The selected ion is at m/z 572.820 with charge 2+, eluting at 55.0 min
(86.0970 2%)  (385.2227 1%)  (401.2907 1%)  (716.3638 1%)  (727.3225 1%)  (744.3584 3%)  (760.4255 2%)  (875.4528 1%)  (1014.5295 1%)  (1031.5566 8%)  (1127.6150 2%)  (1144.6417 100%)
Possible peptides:
* RLDTEELRL - 90%
Mods: none; Molecular formula: C48H85N15O17; Monoisotopic mass: 1143.6248 Da; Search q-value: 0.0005; Precursor neutral mass: 1143.625 Da; Residues the ladder does not order: R1-L2, T4-E6, L7-L9
Explained peaks:
m/z 401.2907: y3
m/z 760.4255: y6
m/z 875.4528: y7
m/z 385.2227: b3
m/z 744.3584: b6
m/z 716.3638: a6
m/z 1144.6417: prec
m/z 86.0970: immonium L/I

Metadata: Sample origin: Homo sapiens. Sample conditions: run type: fraction series; strain: SK-N-MC expressing HLA-A*02:01; material: cells; health: Ewing sarcoma; treatment: untreated; extract: HLA class I peptides (bb7.2 immunoprecipitation); fraction: 2. A protease was not used on the sample before the peptides were measured. Instrument for these spectra: Orbitrap Fusion.